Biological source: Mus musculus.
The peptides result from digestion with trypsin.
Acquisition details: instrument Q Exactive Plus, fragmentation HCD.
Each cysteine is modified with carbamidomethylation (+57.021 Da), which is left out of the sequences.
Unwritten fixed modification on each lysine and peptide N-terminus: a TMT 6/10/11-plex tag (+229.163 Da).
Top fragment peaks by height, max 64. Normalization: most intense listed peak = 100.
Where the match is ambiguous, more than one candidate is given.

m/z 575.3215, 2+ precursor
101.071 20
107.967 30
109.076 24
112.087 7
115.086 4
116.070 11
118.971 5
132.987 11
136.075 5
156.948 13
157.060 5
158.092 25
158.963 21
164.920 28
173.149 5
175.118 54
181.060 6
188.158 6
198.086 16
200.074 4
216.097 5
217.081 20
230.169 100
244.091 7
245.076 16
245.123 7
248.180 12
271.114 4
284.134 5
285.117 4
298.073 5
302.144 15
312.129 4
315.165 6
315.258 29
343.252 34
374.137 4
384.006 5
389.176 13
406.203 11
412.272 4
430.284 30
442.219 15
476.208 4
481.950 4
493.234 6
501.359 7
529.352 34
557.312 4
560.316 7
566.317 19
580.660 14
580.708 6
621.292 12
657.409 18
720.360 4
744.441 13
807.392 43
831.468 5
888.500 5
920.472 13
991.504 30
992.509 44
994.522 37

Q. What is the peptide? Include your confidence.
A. LSVQSSGSR
Reliability: confident, 99%

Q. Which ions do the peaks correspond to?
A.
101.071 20 immonium Q
107.967 30 none
109.076 24 none
112.087 7 immonium R-17
115.086 4 none
116.070 11 none
118.971 5 none
132.987 11 none
136.075 5 none
156.948 13 none
157.060 5 none
158.092 25 y1-17
158.963 21 none
164.920 28 none
173.149 5 none
175.118 54 y1
181.060 6 none
188.158 6 none
198.086 16 none
200.074 4 none
216.097 5 none
217.081 20 none
230.169 100 tag ion
244.091 7 none
245.076 16 none
245.123 7 y2-17
248.180 12 none
271.114 4 none
284.134 5 none
285.117 4 none
298.073 5 none
302.144 15 y3-17
312.129 4 none
315.165 6 int SVQ
315.258 29 a1
343.252 34 b1
374.137 4 none
384.006 5 none
389.176 13 y4-17
406.203 11 y4
412.272 4 b2-18
430.284 30 b2
442.219 15 none
476.208 4 y5-17
481.950 4 none
493.234 6 y5
501.359 7 a3
529.352 34 b3
557.312 4 none
560.316 7 none
566.317 19 precursor-18^2+
580.660 14 none
580.708 6 none
621.292 12 y6
657.409 18 b4
720.360 4 y7
744.441 13 b5
807.392 43 y8
831.468 5 b6
888.500 5 b7
920.472 13 none
991.504 30 none
992.509 44 none
994.522 37 none

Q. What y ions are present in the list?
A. y1, y4, y5, y6, y7 and y8.

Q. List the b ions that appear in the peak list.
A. b1, b2, b3, b4, b5, b6 and b7.

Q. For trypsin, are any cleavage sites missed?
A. There are none.

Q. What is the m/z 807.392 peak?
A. The identity of the m/z 807.392 peak is y8: the last 8 residues (SVQSSGSR), charge 1+.